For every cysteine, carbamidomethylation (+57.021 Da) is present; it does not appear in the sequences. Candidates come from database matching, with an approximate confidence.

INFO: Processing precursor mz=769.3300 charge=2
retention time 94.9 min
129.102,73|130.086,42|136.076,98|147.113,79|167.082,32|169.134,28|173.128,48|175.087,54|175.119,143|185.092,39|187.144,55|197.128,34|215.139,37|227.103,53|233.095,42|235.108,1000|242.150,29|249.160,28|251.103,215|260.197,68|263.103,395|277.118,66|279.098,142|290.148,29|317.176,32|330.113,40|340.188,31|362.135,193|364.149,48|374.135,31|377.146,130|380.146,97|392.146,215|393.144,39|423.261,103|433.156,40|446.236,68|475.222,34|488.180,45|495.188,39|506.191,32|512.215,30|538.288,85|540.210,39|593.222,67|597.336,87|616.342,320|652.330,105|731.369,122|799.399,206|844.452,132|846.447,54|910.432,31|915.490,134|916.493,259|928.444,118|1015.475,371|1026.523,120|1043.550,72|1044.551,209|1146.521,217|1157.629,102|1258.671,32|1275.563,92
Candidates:
- DFEMSEFNDYIK - 99%
Elemental formula: C69H96N14O24S; Precursor mass error: +0.8 ppm; Bonds covered: 10 of 11; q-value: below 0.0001; Protein match: Uncharacterized protein (g.22117, A0A1B6EJT4); Stretches of unproven order: D1-F2
Identified fragments:
129.102,73 <y1-H2O>|130.086,42 <y1-NH3>|136.076,98 <immonium Y>|147.113,79 <y1>|167.082,32 <unknown>|169.134,28 <unknown>|173.128,48 <unknown>|175.087,54 <unknown>|175.119,143 <unknown>|185.092,39 <unknown>|187.144,55 <unknown>|197.128,34 <unknown>|215.139,37 <unknown>|227.103,53 <unknown>|233.095,42 <unknown>|235.108,1000 <a2>|242.150,29 <unknown>|249.160,28 <unknown>|251.103,215 <internal DY-CO>|260.197,68 <y2>|263.103,395 <b2>|277.118,66 <internal FE>|279.098,142 <internal DY>|290.148,29 <unknown>|317.176,32 <unknown>|330.113,40 <unknown>|340.188,31 <unknown>|362.135,193 <unknown>|364.149,48 <a3>|374.135,31 <b3-H2O>|377.146,130 <internal FND>|380.146,97 <unknown>|392.146,215 <b3>|393.144,39 <internal NDY>|423.261,103 <y3>|433.156,40 <unknown>|446.236,68 <unknown>|475.222,34 <unknown>|488.180,45 <unknown>|495.188,39 <internal FEMS>|506.191,32 <internal EFND>|512.215,30 <unknown>|538.288,85 <y4>|540.210,39 <internal FNDY>|593.222,67 <unknown>|597.336,87 <unknown>|616.342,320 <unknown>|652.330,105 <y5>|731.369,122 <unknown>|799.399,206 <y6>|844.452,132 <unknown>|846.447,54 <unknown>|910.432,31 <y7-H2O>|915.490,134 <unknown>|916.493,259 <unknown>|928.444,118 <y7>|1015.475,371 <y8>|1026.523,120 <unknown>|1043.550,72 <unknown>|1044.551,209 <unknown>|1146.521,217 <y9>|1157.629,102 <unknown>|1258.671,32 <unknown>|1275.563,92 <y10>

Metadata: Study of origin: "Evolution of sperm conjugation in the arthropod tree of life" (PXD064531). Experimental condition: organism: Cuerna striata; material: spermatostyles (pooled from several males); extract: SDS-PAGE gel slice, in-gel tryptic digest; fraction: gel slice 2. Proteins were subjected to digestion with trypsin. Acquisition was done on Orbitrap Fusion Lumos.